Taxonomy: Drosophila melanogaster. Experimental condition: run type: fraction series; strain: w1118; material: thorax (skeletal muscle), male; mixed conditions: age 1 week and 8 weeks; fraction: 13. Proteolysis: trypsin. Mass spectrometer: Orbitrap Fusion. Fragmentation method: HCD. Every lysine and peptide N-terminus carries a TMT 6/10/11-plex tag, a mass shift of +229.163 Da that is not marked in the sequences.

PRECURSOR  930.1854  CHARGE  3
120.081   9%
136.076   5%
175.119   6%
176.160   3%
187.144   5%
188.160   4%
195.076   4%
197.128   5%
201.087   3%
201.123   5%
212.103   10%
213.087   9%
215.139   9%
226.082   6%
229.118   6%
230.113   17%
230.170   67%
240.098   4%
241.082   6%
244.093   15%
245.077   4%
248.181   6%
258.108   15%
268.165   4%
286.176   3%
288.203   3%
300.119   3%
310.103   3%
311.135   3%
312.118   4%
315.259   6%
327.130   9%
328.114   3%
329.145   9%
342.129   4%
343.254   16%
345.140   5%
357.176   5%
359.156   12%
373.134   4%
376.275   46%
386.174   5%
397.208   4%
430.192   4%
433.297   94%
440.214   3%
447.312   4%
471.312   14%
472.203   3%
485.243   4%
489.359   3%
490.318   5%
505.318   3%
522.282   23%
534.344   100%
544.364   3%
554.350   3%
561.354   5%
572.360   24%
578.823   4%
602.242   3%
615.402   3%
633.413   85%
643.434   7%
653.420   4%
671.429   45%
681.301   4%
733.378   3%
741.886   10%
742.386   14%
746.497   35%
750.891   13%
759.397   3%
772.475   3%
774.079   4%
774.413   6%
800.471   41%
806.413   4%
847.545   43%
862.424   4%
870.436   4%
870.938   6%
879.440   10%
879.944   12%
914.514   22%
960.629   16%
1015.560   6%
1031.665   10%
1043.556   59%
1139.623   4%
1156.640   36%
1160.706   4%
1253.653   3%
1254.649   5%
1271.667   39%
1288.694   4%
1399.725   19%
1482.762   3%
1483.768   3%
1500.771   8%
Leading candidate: IQTVENELDQTQEALTLVTGK
Conf.: very high, 99%
Modifications: only the fixed ones; Explained intensity: 81%; Bonds covered: 20 of 20; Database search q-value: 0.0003; Precursor neutral mass: 2787.534 Da; Order not shown by the fragments: none
Marked peaks: 534.344 = y3; 433.297 = y2; 633.413 = y4; 230.170 = tag ion; 1043.556 = b7; 376.275 = y1; 671.429 = b4; 847.545 = y6; 800.471 = b5; 1271.667 = b9; 1156.640 = b8; 746.497 = y5; 572.360 = b3; 914.514 = b6; 1399.725 = b10; 230.113 = int QT; 960.629 = y7; 343.254 = b1; 244.093 = int EN; 258.108 = int QE; 471.312 = b2; 359.156 = int TQE; 212.103 = int QT-18; 1031.665 = y8; 215.139 = int LT; 327.130 = int DQT-18; 329.145 = int QEA; 1500.771 = b11; 643.434 = a4; 1015.560 = a7; 315.259 = a1; 229.118 = int VE; 226.082 = int EN-18; 197.128 = int LT-18; 345.140 = int DQT; 1254.649 = b9-17; 201.123 = int TV; 357.176 = int NEL; 187.144 = int LT-28; 240.098 = int QE-18; 1160.706 = y9; 1139.623 = b8-17; 373.134 = int ENE; 268.165 = int ALT-18; 653.420 = b4-18; 430.192 = int TQEA; 1483.768 = b11-18 13C; 311.135 = int QEA-18; 201.087 = int EA; 472.203 = int VENE; 772.475 = a5; 615.402 = y4-18; 286.176 = int ALT; 1253.653 = b9-18; 544.364 = a3; 1482.762 = b11-18; 554.350 = b3-18